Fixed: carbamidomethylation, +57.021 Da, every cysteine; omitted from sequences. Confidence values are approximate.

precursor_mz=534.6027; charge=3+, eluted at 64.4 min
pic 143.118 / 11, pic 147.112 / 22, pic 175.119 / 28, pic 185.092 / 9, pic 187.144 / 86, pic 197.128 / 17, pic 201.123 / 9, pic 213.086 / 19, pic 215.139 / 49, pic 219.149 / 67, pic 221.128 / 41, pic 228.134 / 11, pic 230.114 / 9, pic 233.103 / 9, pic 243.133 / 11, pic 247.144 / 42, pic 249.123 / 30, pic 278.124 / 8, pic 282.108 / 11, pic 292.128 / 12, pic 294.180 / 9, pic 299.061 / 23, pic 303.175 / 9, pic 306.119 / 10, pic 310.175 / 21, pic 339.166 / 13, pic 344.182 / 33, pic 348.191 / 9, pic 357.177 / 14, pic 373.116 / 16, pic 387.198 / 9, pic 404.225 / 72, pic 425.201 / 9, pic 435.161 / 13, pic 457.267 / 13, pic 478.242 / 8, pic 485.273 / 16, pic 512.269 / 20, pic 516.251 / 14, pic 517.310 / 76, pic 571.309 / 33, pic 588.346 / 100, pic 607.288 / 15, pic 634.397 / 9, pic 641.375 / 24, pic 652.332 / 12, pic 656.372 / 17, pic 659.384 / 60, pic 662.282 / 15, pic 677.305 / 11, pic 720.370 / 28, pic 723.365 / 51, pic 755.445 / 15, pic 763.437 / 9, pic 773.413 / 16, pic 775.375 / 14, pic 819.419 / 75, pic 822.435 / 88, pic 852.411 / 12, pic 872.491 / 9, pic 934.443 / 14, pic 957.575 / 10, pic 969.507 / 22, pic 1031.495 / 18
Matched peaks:
y1	175.119
y2	303.175
y3	404.225
y4	517.310
y5	588.346
y6	659.384
y7	819.419
y8	934.443
y9	1031.495
y9 2+	516.251
b2	215.139
b3	344.182
b4	457.267
b5	571.309
y3-NH3	387.198
y6-H2O	641.375
b2-H2O	197.128
a2	187.144
int(PD-CO)	185.092
int(PD)	213.086
int(IN)	228.134
int(TQ)	230.114
int(IE)	243.133
int(EIN-H2O)	339.166
int(EIN)	357.177
int(PDC)	373.116
Sequences that fit:
1. TIEINPDCAAITQR (prob. 0.99)
Modifications: only the fixed ones | Molecular formula: C66H112N20O24S | Theoretical neutral mass: 1600.7879 Da | Mass error: -1.0 ppm | Bond coverage: 12 of 13 | Residues the ladder does not order: T1-I2

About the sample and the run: organism=Homo sapiens. Sample details: strain: NB4; material: cells; medium: RPMI-1640; method: label-free nanoLC-MS/MS, Q Exactive, Top10 HCD. The fragmentation method was HCD.